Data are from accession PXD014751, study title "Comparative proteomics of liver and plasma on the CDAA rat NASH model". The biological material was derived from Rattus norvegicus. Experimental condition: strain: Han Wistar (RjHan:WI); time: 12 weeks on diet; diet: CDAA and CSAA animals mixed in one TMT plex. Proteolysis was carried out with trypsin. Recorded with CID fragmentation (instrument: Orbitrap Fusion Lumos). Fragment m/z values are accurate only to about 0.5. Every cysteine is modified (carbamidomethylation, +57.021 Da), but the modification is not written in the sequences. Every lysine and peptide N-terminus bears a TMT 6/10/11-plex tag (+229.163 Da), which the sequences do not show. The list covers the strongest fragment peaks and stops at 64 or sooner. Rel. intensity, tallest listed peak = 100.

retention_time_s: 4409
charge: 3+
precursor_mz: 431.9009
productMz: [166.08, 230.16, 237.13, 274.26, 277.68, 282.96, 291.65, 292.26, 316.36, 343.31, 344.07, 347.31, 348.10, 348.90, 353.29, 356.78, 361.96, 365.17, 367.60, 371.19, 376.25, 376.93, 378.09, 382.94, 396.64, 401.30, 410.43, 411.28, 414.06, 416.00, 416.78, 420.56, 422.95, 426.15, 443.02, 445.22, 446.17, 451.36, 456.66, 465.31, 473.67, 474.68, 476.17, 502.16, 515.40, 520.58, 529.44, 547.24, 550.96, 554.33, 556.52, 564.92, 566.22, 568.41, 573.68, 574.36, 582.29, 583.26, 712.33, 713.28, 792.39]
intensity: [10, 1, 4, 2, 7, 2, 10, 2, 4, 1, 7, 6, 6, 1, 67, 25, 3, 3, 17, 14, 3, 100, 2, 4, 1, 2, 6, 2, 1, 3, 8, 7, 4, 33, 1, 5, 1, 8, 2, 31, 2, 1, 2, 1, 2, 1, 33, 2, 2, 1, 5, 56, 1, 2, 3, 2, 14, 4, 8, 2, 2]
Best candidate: TNHPLHQAF
Assignment confidence: 99%
Other contenders: none
Formula: C56[13C]4H89N16[15N]O15 | Calculated mass: 1292.6829 Da | Precursor error: -1.5 ppm | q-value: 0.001 | Peptide ends: one end was not made by the enzyme
Identified fragments: 166.08: y1, 237.13: y2, 291.65: b3(2+), 353.29: b7(3+), 356.78: y6(2+), 365.17: y3, 371.19: b8-H2O(3+) or b8-NH3(3+), 376.93: b8(3+), 426.15: precursor-H2O(3+), 445.22: b2, 446.17: b2+i, 465.31: b6(2+), 529.44: b7(2+), 564.92: b8(2+), 582.29: b3, 583.26: b3+i, 712.33: y6, 713.28: y6+i, 792.39: b5